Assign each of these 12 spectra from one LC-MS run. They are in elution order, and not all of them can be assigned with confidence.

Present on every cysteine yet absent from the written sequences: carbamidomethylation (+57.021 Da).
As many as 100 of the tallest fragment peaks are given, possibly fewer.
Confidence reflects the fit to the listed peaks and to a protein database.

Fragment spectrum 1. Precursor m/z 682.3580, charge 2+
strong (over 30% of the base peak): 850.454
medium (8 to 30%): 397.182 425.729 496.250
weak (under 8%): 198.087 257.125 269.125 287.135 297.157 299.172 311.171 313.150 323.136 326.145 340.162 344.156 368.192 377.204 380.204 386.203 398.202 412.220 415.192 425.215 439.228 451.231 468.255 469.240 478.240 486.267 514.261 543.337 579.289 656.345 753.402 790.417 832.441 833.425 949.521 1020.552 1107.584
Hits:
* GAAGSAVPPGGAQAPR	0.90
Identified fragments: y7 at 656.345 | y8 at 753.402 | y8(2+) at 377.204 | y9 at 850.454 | y9(2+) at 425.729 | y10 at 949.521 | y11 at 1020.552 | y12 at 1107.584 | b4 at 257.125 | b5 at 344.156 | b6 at 415.192 | b7 at 514.261 | y9-NH3 at 833.425 | b5-H2O at 326.145 | b6-H2O at 397.182 | b7-H2O at 496.250 | a7 at 486.267 | int AAGS at 287.135 | int QAP at 297.157 | int AQAP at 368.192

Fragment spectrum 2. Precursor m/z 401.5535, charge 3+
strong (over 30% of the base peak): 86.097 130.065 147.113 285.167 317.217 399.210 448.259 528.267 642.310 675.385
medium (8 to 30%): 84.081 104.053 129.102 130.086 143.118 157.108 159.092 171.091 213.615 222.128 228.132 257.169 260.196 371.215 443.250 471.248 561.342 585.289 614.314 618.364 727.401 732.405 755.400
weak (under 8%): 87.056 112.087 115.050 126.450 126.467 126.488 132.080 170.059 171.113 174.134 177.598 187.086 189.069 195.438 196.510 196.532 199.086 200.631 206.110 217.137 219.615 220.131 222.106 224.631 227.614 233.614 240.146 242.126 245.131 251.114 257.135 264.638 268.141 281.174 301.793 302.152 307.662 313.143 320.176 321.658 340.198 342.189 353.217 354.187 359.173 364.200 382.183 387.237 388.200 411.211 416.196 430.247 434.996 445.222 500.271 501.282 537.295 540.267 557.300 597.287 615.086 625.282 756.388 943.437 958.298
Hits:
* RQWGGGIMGIK	0.99
Identified fragments: y1 at 147.113 | y2 at 260.196 | y3 at 317.217 | y4 at 448.259 | y4(2+) at 224.631 | y5 at 561.342 | y5(2+) at 281.174 | y6 at 618.364 | y7 at 675.385 | y8 at 732.405 | b2 at 285.167 | b3 at 471.248 | b4 at 528.267 | b4(2+) at 264.638 | b5 at 585.289 | b6 at 642.310 | b6(2+) at 321.658 | b7 at 755.400 | y1-H2O at 129.102 | y1-NH3 at 130.086 | y4-H2O at 430.247 | b2-NH3 at 268.141 | b3-NH3(2+) at 227.614 | b6-NH3 at 625.282 | b6-NH3(2+) at 313.143 | a2 at 257.169 | a3 at 443.250 | a4 at 500.271 | a6 at 614.314 | a7 at 727.401 | int GG-CO at 87.056 | int GG at 115.050 | int GI-CO at 143.118 | int GI at 171.113 | int MG at 189.069 | int IM-CO at 217.137 | int GGI at 228.132 | int IM at 245.131 | int GIM at 302.152 | int GGIM at 359.173 | immonium K-NH3 at 84.081 | immonium L/I at 86.097 | immonium M at 104.053 | immonium R-NH3 at 112.087 | immonium W at 159.092

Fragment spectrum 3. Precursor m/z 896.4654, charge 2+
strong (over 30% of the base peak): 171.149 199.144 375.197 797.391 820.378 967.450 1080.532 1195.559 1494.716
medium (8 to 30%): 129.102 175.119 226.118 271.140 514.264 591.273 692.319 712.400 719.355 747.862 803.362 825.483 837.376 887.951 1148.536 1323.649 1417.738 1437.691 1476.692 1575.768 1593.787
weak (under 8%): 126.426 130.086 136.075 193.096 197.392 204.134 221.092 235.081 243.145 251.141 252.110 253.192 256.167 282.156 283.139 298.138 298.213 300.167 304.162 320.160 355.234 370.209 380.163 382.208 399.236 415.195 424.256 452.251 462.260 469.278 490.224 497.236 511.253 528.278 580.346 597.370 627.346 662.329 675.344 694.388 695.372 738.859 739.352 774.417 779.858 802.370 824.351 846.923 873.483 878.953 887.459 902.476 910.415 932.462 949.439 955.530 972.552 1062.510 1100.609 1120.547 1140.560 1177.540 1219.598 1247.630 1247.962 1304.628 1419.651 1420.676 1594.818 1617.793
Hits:
* VVVGNKDLFQTTDAER	0.99
Identified fragments: y1 at 175.119 | y2 at 304.162 | y3 at 375.197 | y4 at 490.224 | y5 at 591.273 | y6 at 692.319 | y7 at 820.378 | y8 at 967.450 | y9 at 1080.532 | y10 at 1195.559 | y11 at 1323.649 | y11(2+) at 662.329 | y12 at 1437.691 | y12(2+) at 719.355 | y13 at 1494.716 | y13(2+) at 747.862 | y14 at 1593.787 | y14(2+) at 797.391 | y15(2+) at 846.923 | b2 at 199.144 | b3 at 298.213 | b4 at 355.234 | b5 at 469.278 | b6 at 597.370 | b7 at 712.400 | b8 at 825.483 | b9 at 972.552 | b10 at 1100.609 | b13 at 1417.738 | b15 at 1617.793 | y7-H2O at 802.370 | y7-NH3 at 803.362 | y8-H2O at 949.439 | y9-H2O at 1062.510 | y10-H2O at 1177.540 | y12-NH3 at 1420.676 | y13-H2O at 1476.692 | y13-H2O(2+) at 738.859 | y13-NH3(2+) at 739.352 | y14-H2O at 1575.768 | b5-NH3 at 452.251 | b6-NH3 at 580.346 | b7-H2O at 694.388 | b7-NH3 at 695.372 | b9-NH3 at 955.530 | a2 at 171.149 | precursor-H2O(2+) at 887.459 | precursor-NH3(2+) at 887.951 | int NK at 243.145 | int VVG at 256.167 | int VGN at 271.140 | int GNK at 300.167 | int VVGN at 370.209 | int VGNK at 399.236 | int GNKD at 415.195

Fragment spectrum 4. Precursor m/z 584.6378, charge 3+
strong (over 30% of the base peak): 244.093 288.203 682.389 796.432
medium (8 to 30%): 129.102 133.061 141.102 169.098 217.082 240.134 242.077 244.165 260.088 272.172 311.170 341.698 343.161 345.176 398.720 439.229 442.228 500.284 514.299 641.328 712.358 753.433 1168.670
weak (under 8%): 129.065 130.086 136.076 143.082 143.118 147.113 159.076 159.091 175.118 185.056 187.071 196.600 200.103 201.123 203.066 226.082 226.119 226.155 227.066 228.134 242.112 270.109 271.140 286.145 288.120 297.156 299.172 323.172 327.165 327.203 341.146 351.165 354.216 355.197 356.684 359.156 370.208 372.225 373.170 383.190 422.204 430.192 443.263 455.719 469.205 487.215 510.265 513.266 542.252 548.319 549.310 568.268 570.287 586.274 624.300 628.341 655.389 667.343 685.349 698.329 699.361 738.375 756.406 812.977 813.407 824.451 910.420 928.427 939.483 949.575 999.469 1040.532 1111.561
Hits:
* DQVVQAATDAAPAAAQPK	0.99
Identified fragments: y1 at 147.113 | y2 at 244.165 | y3 at 372.225 | y4 at 443.263 | y5 at 514.299 | y7 at 682.389 | y7(2+) at 341.698 | y8 at 753.433 | y9 at 824.451 | y10 at 939.483 | y11 at 1040.532 | y12 at 1111.561 | b2 at 244.093 | b3 at 343.161 | b4 at 442.228 | b5 at 570.287 | b6 at 641.328 | b7 at 712.358 | b8 at 813.407 | b9 at 928.427 | b10 at 999.469 | y1-H2O at 129.102 | y1-NH3 at 130.086 | y2-H2O at 226.155 | y3-H2O at 354.216 | y3-NH3 at 355.197 | b2-H2O at 226.082 | b2-NH3 at 227.066 | b6-NH3 at 624.300 | b9-H2O at 910.420 | int AP-CO at 141.102 | int AA at 143.082 | int DA-CO at 159.076 | int AP at 169.098 | int DA at 187.071 | int QA at 200.103 | int TD at 217.082 | int QP at 226.119 | int QV at 228.134 | int AAP at 240.134 | int ATD-H2O at 270.109 | int QAA at 271.140 | int ATD at 288.120 | int AQP at 297.156 | int VQA at 299.172 | int AAPA at 311.170 | int QVV at 327.203 | int AATD at 359.156 | int VQAA at 370.208 | int PAAAQ at 439.229

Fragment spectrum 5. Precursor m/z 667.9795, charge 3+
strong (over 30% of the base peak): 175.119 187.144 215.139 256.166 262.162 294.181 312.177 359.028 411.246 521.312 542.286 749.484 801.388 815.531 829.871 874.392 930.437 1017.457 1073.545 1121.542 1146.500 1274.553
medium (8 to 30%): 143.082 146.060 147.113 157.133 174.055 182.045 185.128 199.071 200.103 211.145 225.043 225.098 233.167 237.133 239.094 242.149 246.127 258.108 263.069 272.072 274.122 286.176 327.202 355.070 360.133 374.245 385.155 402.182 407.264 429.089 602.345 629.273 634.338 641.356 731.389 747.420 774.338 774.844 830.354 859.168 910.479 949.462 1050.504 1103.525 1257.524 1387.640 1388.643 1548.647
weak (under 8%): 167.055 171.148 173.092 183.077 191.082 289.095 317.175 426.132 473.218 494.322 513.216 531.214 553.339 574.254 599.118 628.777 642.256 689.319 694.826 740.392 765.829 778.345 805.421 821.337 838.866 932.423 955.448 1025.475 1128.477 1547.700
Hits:
* AALAQCLQESECVMVHR	0.99
Identified fragments: y1 at 175.119 | y2 at 312.177 | y3 at 411.246 | y4 at 542.286 | y5 at 641.356 | y6 at 801.388 | y7 at 930.437 | y8 at 1017.457 | y9 at 1146.500 | y10 at 1274.553 | y11 at 1387.640 | y12(2+) at 774.338 | b2 at 143.082 | b3 at 256.166 | b4 at 327.202 | y9-H2O at 1128.477 | y10-NH3 at 1257.524 | y10-H2O(2+) at 628.777 | y10-NH3(2+) at 629.273 | y12-NH3(2+) at 765.829 | int AQC at 360.133 | int QCL at 402.182 | int LAQC at 473.218 | y11 13C at 1388.643

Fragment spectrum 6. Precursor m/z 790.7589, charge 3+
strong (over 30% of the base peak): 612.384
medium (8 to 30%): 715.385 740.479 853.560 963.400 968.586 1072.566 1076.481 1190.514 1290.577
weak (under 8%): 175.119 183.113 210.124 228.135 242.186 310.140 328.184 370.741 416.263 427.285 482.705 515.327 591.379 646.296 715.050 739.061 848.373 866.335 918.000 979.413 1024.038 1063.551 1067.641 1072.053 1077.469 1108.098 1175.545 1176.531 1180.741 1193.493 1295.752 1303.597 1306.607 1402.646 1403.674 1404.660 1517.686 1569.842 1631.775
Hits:
* GVAPPDHQCLDLVDLKPVLQR	0.99
Identified fragments: y1 at 175.119 | y3 at 416.263 | y4 at 515.327 | y5 at 612.384 | y6 at 740.479 | y6(2+) at 370.741 | y7 at 853.560 | y7(2+) at 427.285 | y8 at 968.586 | y9 at 1067.641 | y10 at 1180.741 | y11 at 1295.752 | y18(2+) at 1072.053 | y18(3+) at 715.050 | b3 at 228.135 | b11 at 1190.514 | b12 at 1303.597 | b14 at 1517.686 | y18-NH3(2+) at 1063.551 | b3-H2O at 210.124 | int LK at 242.186 | int PPD at 310.140 | int DLV at 328.184

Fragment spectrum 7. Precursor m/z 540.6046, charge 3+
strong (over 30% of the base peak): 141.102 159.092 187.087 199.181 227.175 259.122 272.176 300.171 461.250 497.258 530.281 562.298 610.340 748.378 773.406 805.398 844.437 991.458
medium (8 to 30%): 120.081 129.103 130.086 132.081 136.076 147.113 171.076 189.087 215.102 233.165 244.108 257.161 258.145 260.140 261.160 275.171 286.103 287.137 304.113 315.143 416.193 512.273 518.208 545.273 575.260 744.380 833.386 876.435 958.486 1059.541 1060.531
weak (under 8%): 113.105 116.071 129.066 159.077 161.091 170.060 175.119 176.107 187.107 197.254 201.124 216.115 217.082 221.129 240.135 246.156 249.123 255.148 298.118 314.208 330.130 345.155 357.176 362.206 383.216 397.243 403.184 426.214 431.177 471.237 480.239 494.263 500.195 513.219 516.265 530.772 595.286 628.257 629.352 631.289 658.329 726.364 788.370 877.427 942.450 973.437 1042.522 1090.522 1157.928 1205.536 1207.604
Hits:
* ILSTDVDAGWTWQK	0.90
Identified fragments: y1 at 147.113 | y2 at 275.171 | y3 at 461.250 | y4 at 562.298 | y5 at 748.378 | y6 at 805.398 | y7 at 876.435 | y8 at 991.458 | y9 at 1090.522 | b2 at 227.175 | b3 at 314.208 | b5 at 530.281 | b6 at 629.352 | b7 at 744.380 | y1-H2O at 129.103 | y1-NH3 at 130.086 | y2-H2O at 257.161 | y2-NH3 at 258.145 | y4-NH3 at 545.273 | y6-NH3 at 788.370 | b4-H2O at 397.243 | b5-H2O at 512.273 | b7-H2O at 726.364 | a2 at 199.181 | int AG at 129.066 | int ST-CO at 161.091 | int ST-H2O at 171.076 | int DV-CO at 187.107 | int ST at 189.087 | int LS at 201.124 | int DV at 215.102 | int GW-CO at 216.115 | int TD at 217.082 | int GW at 244.108 | int STD-H2O at 286.103 | int STD at 304.113 | int WQ at 315.143 | int DVD at 330.130 | int GWT at 345.155 | int STDV at 403.184 | int TWQ at 416.193 | int TDVD at 431.177 | immonium W at 159.092

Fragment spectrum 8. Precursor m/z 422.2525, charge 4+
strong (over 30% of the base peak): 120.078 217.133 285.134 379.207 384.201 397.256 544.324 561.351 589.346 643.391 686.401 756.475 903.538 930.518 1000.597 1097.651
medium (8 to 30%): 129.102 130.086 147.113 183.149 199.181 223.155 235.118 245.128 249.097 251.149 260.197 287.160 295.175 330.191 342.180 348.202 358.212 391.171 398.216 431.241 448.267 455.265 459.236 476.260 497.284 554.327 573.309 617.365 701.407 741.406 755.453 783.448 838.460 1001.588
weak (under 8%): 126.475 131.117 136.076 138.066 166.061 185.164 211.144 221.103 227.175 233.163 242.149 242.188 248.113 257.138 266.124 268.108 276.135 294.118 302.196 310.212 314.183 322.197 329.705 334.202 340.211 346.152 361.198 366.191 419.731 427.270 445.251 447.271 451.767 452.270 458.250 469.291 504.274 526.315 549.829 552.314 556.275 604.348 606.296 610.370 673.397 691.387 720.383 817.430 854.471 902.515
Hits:
* LQHPLPPFLVFHIK	0.99
Identified fragments: y1 at 147.113 | y2 at 260.197 | y3 at 397.256 | y4 at 544.324 | y5 at 643.391 | y5(2+) at 322.197 | y6 at 756.475 | y7 at 903.538 | y7(2+) at 452.270 | y8 at 1000.597 | y8(3+) at 334.202 | y9 at 1097.651 | b2 at 242.149 | b3 at 379.207 | b4 at 476.260 | b5 at 589.346 | b5(2+) at 295.175 | b6 at 686.401 | b7 at 783.448 | b8 at 930.518 | y1-H2O at 129.102 | y1-NH3 at 130.086 | y2-H2O at 242.188 | y4-H2O at 526.315 | b3-H2O at 361.198 | b4-H2O at 458.250 | b4-NH3 at 459.236 | a4 at 448.267 | a5 at 561.351 | a7 at 755.453 | int PL-CO at 183.149 | int PL at 211.144 | int PF-CO at 217.133 | int HI-CO at 223.155 | int HP at 235.118 | int PF at 245.128 | int HI at 251.149 | int FH-CO at 257.138 | int QH at 266.124 | int FH at 285.134 | int PPF at 342.180 | int HPL at 348.202 | int PFL at 358.212 | int VFH at 384.201 | int FHI at 398.216 | int LPPF at 455.265 | int LVFH at 497.284 | int PLPPF at 552.314 | int PFLVF at 604.348 | int PFLVFH at 741.406

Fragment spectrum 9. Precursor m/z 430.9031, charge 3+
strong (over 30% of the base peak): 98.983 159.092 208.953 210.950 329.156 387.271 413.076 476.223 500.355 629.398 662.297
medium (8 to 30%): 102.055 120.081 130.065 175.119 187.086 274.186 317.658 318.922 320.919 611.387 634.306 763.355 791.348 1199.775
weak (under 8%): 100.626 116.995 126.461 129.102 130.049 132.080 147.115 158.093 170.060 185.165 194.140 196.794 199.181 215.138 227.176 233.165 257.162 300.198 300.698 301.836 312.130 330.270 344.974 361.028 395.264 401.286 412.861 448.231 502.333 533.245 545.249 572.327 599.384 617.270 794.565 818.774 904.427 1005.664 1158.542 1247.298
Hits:
* RGDFWELLVR	0.99
Identified fragments: y1 at 175.119 | y2 at 274.186 | y3 at 387.271 | y3(2+) at 194.140 | y4 at 500.355 | y5 at 629.398 | b3 at 329.156 | b4 at 476.223 | b5 at 662.297 | b6 at 791.348 | b7 at 904.427 | y1-NH3 at 158.093 | y2-NH3 at 257.162 | y5-H2O at 611.387 | b3-NH3 at 312.130 | a4 at 448.231 | a5 at 634.306 | a6 at 763.355 | int LL-CO at 199.181 | int LL at 227.176 | immonium E at 102.055 | immonium F at 120.081 | immonium W at 159.092

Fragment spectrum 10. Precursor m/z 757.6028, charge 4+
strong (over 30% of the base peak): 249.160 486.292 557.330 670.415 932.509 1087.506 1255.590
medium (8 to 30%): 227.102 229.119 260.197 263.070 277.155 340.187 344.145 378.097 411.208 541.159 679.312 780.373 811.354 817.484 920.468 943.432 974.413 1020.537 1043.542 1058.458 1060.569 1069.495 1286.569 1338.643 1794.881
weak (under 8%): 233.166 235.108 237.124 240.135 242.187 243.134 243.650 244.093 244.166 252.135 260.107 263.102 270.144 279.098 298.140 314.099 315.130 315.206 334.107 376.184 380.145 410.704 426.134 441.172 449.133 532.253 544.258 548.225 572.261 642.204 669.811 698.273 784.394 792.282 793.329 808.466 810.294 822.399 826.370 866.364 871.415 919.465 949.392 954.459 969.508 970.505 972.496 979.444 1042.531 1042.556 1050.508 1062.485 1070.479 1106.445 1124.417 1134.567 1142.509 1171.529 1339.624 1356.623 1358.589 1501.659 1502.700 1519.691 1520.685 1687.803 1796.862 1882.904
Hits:
* LYIEQHSTDPATYDM[Oxidation]DAQDFLAPEIK	0.99
Identified fragments: y2 at 260.197 | y4 at 486.292 | y4(2+) at 243.650 | y5 at 557.330 | y6 at 670.415 | y7 at 817.484 | y8 at 932.509 | y9 at 1060.569 | b2 at 277.155 | b6 at 784.394 | b9 at 1087.506 | b9(2+) at 544.258 | b11 at 1255.590 | y2-H2O at 242.187 | y9-H2O at 1042.556 | y9-NH3 at 1043.542 | b8-H2O at 954.459 | b9-H2O at 1069.495 | b9-NH3 at 1070.479 | b12-H2O at 1338.643 | b12-NH3 at 1339.624 | a2 at 249.160 | int PE at 227.102 | int DF-CO at 235.108 | int IE at 243.134 | int QD at 244.093 | int PAT-H2O at 252.135 | int DM[Oxidation] at 263.070 | int DF at 263.102 | int PAT at 270.144 | int YD at 279.098 | int APE at 298.140 | int DAQ at 315.130 | int M[Oxidation]DA at 334.107 | int PEI at 340.187 | int DFL at 376.184 | int DM[Oxidation]D at 378.097 | int TYD at 380.145 | int YDM[Oxidation] at 426.134 | int HSTD at 441.172 | int DM[Oxidation]DA at 449.133 | int YDM[Oxidation]D at 541.159

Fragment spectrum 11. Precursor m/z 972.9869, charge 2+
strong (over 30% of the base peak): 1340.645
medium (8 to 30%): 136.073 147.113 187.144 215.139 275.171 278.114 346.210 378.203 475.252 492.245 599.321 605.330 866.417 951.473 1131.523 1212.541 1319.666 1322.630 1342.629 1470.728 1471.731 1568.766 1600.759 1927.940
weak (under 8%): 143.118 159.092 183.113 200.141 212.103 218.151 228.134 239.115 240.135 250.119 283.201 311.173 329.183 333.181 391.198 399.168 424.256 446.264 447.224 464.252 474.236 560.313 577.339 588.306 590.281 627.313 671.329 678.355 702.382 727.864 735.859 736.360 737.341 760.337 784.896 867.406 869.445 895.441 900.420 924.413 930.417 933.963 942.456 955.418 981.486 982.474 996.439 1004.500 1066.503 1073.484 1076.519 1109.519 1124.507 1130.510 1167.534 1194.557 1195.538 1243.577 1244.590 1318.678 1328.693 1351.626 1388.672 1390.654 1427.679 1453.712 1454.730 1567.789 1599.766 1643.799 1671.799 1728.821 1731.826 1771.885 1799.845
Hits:
* [Acetyl]-M[Oxidation]AQQNTVRQQPLNSGSK	0.75
Identified fragments: y1 at 147.113 | y4 at 378.203 | y5 at 492.245 | y6 at 605.330 | y7 at 702.382 | b10 at 1243.577 | b11 at 1340.645 | b12 at 1453.712 | b13 at 1567.789 | y5-H2O at 474.236 | y6-NH3 at 588.306 | y16-H2O(2+) at 869.445 | b11-H2O at 1322.630

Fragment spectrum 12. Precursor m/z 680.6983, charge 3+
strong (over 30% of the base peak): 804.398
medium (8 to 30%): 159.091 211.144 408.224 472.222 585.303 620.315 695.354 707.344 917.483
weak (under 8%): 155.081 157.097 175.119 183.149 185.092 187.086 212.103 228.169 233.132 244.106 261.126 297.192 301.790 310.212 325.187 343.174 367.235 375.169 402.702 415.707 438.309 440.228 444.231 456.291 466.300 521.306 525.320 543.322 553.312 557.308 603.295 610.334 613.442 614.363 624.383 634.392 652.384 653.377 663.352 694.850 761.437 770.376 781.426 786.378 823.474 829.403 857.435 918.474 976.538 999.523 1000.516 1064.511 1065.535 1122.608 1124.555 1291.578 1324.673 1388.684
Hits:
* VGWPLVPGGLM[Oxidation]LPSPNAYR	0.99
Identified fragments: y1 at 175.119 | y5 at 620.315 | y6 at 707.344 | y7 at 804.398 | y7(2+) at 402.702 | y8 at 917.483 | y9 at 1064.511 | y13 at 1388.684 | y13(2+) at 694.850 | b2 at 157.097 | b3 at 343.174 | b4 at 440.228 | b5 at 553.312 | b6 at 652.384 | y5-NH3 at 603.295 | y7-H2O at 786.378 | y9-CH4SO at 1000.516 | a5 at 525.320 | a6 at 624.383 | int PG at 155.081 | int PL-CO at 183.149 | int PS at 185.092 | int PL at 211.144 | int PN at 212.103 | int LM[Oxidation]-CO at 233.132 | int GW at 244.106 | int LM[Oxidation] at 261.126 | int PLV at 310.212 | int PGGL at 325.187 | int LVPG at 367.235 | int GGLM[Oxidation] at 375.169 | int PGGLM[Oxidation] at 472.222 | int PLVPGG at 521.306 | int PGGLM[Oxidation]L at 585.303 | immonium W at 159.091

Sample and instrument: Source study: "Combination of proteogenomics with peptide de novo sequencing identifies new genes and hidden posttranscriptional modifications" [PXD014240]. Material from Sordaria macrospora was analysed. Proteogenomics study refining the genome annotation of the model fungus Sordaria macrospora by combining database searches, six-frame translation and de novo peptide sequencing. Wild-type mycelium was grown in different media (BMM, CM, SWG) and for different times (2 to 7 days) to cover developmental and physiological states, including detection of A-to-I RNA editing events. Sample conditions: strain: R19027 (wild type); genotype: wild type; genome: PRJNA391581; material: mycelium; time: 7 days; medium: BMM liquid medium; method: trypsin digestion, pH 8. Enzymatic digestion was performed using trypsin.